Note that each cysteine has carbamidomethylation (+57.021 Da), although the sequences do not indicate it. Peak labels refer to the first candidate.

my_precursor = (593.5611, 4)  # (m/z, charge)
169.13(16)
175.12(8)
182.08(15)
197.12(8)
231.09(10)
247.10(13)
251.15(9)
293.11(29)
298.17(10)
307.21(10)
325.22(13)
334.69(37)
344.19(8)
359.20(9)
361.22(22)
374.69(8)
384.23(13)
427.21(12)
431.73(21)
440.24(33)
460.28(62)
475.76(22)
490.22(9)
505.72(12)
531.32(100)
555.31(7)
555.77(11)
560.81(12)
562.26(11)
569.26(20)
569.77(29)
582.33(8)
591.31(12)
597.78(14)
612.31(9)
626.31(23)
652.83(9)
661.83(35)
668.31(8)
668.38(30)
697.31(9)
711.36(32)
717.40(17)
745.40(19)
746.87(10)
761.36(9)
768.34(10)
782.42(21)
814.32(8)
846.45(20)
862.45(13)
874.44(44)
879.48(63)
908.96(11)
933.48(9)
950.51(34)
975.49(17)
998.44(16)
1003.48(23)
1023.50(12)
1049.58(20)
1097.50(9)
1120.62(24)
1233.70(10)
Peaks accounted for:
ion	m/z
y(1)	175.12
int. HL	251.15
int. PVT	298.17
b(3)	325.22
y(6)^2+	334.69
y(3)-NH3	344.19
y(3)	361.22
int. PVTE	427.21
y(8)-NH3^2+	431.73
y(8)^2+	440.24
y(4)	460.28
y(9)^2+	475.76
y(5)	531.32
b(5)	555.31
y(11)^2+	560.81
b(10)^2+	569.77
b(11)^2+	626.31
b(12)-H2O^2+	652.83
b(12)^2+	661.83
y(6)	668.38
b(13)^2+	711.36
b(14)^2+	746.87
y(7)	782.42
y(8)-NH3	862.45
y(8)	879.48
y(17)^2+	908.96
y(9)-NH3	933.48
y(9)	950.51
y(10)	1049.58
y(11)	1120.62
y(12)	1233.70
Ranking: {"KPVTEAQSCHLAVAPNHAVVSR": "99%"}
Theoretical neutral mass: 2370.2226 Da
Cleavages seen: 13 of 21
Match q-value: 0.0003
Neutral mass: 2370.215 Da
Order not shown by the fragments: K1-V3, T4-E5, A6-H10, V20-S21

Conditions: Digested with trypsin. The data come from impact II.